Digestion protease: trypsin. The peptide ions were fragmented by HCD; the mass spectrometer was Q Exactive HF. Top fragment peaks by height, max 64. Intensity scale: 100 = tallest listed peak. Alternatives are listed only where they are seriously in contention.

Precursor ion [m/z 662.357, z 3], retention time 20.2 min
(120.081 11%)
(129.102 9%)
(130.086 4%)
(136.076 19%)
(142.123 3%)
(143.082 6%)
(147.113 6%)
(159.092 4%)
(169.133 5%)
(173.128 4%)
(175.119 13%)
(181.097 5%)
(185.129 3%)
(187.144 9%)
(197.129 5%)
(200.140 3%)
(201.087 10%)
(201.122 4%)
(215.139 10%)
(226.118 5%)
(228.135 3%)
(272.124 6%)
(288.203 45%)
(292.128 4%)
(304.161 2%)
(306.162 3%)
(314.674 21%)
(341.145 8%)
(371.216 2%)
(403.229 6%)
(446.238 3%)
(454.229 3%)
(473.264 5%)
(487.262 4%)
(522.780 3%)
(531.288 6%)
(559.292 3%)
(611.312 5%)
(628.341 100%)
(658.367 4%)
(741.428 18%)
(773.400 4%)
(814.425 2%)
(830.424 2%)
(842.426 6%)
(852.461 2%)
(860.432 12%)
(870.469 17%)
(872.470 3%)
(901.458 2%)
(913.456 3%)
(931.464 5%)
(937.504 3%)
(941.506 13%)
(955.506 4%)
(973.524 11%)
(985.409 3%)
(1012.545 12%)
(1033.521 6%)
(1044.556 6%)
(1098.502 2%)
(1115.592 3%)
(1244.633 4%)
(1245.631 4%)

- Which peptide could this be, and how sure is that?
  ITTDKVDSIAAELPQDIR
Probability correct: 0.99

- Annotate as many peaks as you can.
  m/z 143.08: internal AA
m/z 173.13: internal SI-CO
m/z 175.12: y1
m/z 185.13: internal IA
m/z 187.14: a2
m/z 197.13: b2-H2O
m/z 201.09: internal AE
m/z 201.12: internal SI
m/z 215.14: b2
m/z 226.12: internal PQ
m/z 272.12: internal AAE
m/z 288.20: y2
m/z 306.16: y5-NH3++
m/z 314.67: y5++
m/z 341.15: internal PQD
m/z 371.22: y6++
m/z 403.23: y3
m/z 454.23: internal LPQD
m/z 487.26: b9++
m/z 522.78: b10++
m/z 531.29: y4
m/z 611.31: y5-NH3
m/z 628.34: y5
m/z 741.43: y6
m/z 773.40: b7
m/z 842.43: b8-H2O
m/z 852.46: y7-H2O
m/z 860.43: b8
m/z 870.47: y7
m/z 941.51: y8
m/z 955.51: b9-H2O
m/z 973.52: b9
m/z 1012.55: y9
m/z 1044.56: b10
m/z 1115.59: b11
m/z 1244.63: b12
m/z 1245.63: b12 M+1